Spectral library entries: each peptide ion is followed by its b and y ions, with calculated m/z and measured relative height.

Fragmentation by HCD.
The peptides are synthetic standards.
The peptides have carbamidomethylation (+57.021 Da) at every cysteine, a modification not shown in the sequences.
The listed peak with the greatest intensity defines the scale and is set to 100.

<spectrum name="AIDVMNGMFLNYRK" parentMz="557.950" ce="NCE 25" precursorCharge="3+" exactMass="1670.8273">
<mz>744.360 637.313 686.847 185.128 300.155 571.792 840.473 580.320 1028.535 1142.578 693.404 800.902 514.771 399.224 971.513 466.277 147.113 1273.618 303.214 530.264 420.740 701.329 486.260</mz>
<i>100 23 16 14 8 8 4 3 3 2 2 2 2 1 1 1 1 1 1 1 1 1 1</i>
<label>"y12(2+)" "y10(2+)" "y11(2+)" "b2" "b3" "y9(2+)" "y6" "y4" "y8" "y9" "y5" "y13(2+)" "y8(2+)" "b4" "y7" "y3" "y1" "y10" "y2" "b5" "y6(2+)" "b7" "y7(2+)"</label>
</spectrum>

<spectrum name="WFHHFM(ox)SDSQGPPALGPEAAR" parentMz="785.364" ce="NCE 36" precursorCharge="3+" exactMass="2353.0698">
<mz>881.484 600.310 713.394 489.772 978.537 1035.558 784.431 175.119 543.289 441.246 471.214 317.193 755.341 608.273 596.237 902.377 1376.548 1104.436 552.721 688.777 1191.468</mz>
<i>100 57 37 36 30 27 26 18 16 15 14 11 7 7 4 3 3 3 3 3 3</i>
<label>"y9" "y6" "y7" "y10(2+)" "y10" "y11" "y8" "y1" "y5" "y9(2+)" "b3" "y3" "b5" "b4" "b9(2+)" "b6" "b11" "b8" "b8(2+)" "b11(2+)" "b9"</label>
</spectrum>

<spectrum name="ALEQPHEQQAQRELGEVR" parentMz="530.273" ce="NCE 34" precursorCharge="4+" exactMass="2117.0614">
<mz>838.927 559.620 274.187 721.871 527.269 790.400 657.350 175.119 185.128 645.321 593.320 683.015 529.291 573.336 493.773 460.251 553.613 429.743 314.171 442.230</mz>
<i>100 91 60 48 46 32 29 23 21 17 10 9 7 6 6 5 5 3 2 2</i>
<label>"y14(2+)" "y14(3+)" "y2" "y12(2+)" "y13(3+)" "y13(2+)" "y11(2+)" "y1" "b2" "y16(3+)" "y10(2+)" "y17(3+)" "y9(2+)" "y5" "y8(2+)" "y4" "b14(3+)" "y7(2+)" "b3" "b4"</label>
</spectrum>

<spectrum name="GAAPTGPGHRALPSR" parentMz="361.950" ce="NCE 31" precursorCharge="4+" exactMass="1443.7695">
<mz>574.818 524.294 129.066 495.783 359.204 447.257 415.899 175.119 330.858 623.344 543.325 418.746 200.103 349.865 180.106 262.151 383.548 472.288 279.500 543.794 455.225 297.156 362.865 439.578</mz>
<i>100 67 24 21 14 13 13 10 8 8 5 5 5 3 3 3 3 2 1 1 1 1 1 1</i>
<label>"y11(2+)" "y10(2+)" "b2" "y9(2+)" "y3" "y8(2+)" "y12(3+)" "y1" "y9(3+)" "y12(2+)" "y5" "y7(2+)" "b3" "y10(3+)" "y3(2+)" "y2" "y11(3+)" "y4" "y7(3+)" "b12(2+)" "b6" "b4" "b12(3+)" "y13(3+)"</label>
</spectrum>

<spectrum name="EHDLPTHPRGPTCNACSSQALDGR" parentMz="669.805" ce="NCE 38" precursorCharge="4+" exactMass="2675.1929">
<mz>232.140 833.411 531.289 382.136 267.109 746.379 993.442 460.251 347.164 347.167 495.220 806.868 659.347 175.119 842.386 669.831 693.320 538.248 830.379 749.846 1064.479 415.693 497.225</mz>
<i>100 64 56 49 39 38 33 33 28 28 26 21 21 13 12 11 10 8 8 6 6 5 4</i>
<label>"y2" "y8" "y5" "b3" "b2" "y7" "y9" "y4" "b6(2+)" "y3" "b4" "b14(2+)" "y6" "y1" "b15(2+)" "b12(2+)" "b6" "b14(3+)" "b7" "b13(2+)" "y10" "b7(2+)" "y9(2+)"</label>
</spectrum>

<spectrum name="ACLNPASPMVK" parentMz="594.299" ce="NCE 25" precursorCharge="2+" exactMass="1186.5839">
<mz>729.396 232.075 843.439 956.523 345.159 459.202 474.274 561.307 365.202 147.113 632.344 558.781 1041.486 478.765 714.324 627.292 422.223 246.181 942.417</mz>
<i>100 60 46 39 19 18 17 7 7 7 5 5 3 2 2 1 1 1 1</i>
<label>"y7" "b2" "y8" "y9" "b3" "b4" "y4" "y5" "y7(2+)" "y1" "y6" "y10(2+)" "b10" "y9(2+)" "b7" "b6" "y8(2+)" "y2" "b9"</label>
</spectrum>

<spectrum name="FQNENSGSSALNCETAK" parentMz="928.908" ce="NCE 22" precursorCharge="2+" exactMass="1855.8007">
<mz>722.314 791.344 1137.521 276.134 1338.595 993.467 1224.552 1581.681 835.398 519.220 906.435 608.271 633.263 1080.499 720.295 319.198 1135.501 390.177 1467.638 147.113 218.150 855.373 448.240 864.348 1022.417 1249.544 777.316 951.380 1710.702 1538.618 1639.665 1409.575 734.323 669.801</mz>
<i>100 99 88 83 66 62 62 56 55 50 49 41 37 34 32 29 27 27 26 20 20 18 17 14 14 11 10 9 8 8 5 4 3 3</i>
<label>"y6" "y15(2+)" "y11" "b2" "y13" "y9" "y12" "y15" "y7" "b4" "y8" "y5" "b5" "y10" "b6" "y3" "b11" "b3" "y14" "y1" "y2" "y16(2+)" "y4" "b8" "b10" "b12" "b7" "b9" "b16" "b14" "b15" "b13" "y14(2+)" "y13(2+)"</label>
</spectrum>

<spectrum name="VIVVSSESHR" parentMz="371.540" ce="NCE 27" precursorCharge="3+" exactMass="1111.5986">
<mz>702.317 213.160 801.385 615.284 351.662 401.196 399.210 175.119 528.253 450.730 308.146 312.228 312.178 507.272 200.109 900.453 264.630 156.593 411.297</mz>
<i>100 29 20 19 18 14 12 8 8 7 5 3 3 1 1 1 1 1 1</i>
<label>"y6" "b2" "y7" "y5" "y6(2+)" "y7(2+)" "y3" "y1" "y4" "y8(2+)" "y5(2+)" "b3" "y2" "y9(2+)" "y3(2+)" "y8" "y4(2+)" "y2(2+)" "b4"</label>
</spectrum>

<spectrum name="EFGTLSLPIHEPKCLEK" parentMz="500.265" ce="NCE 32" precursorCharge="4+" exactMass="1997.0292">
<mz>625.832 520.763 725.890 417.557 774.418 682.374 147.113 782.432 577.305 387.713 903.460 1040.519 484.262 677.365 549.270 521.957 455.252 276.155 574.647 277.118 435.187 635.304 1153.603 548.295 389.239</mz>
<i>100 34 32 22 18 11 11 9 9 8 8 7 6 4 4 3 3 2 2 2 1 1 1 1 1</i>
<label>"y10(2+)" "y8(2+)" "y12(2+)" "y10(3+)" "y6" "y11(2+)" "y1" "y13(2+)" "y9(2+)" "y6(2+)" "y7" "y8" "y12(3+)" "y5" "y4" "y13(3+)" "y11(3+)" "y2" "y15(3+)" "b2" "b4" "b6" "y9" "b10(2+)" "y3"</label>
</spectrum>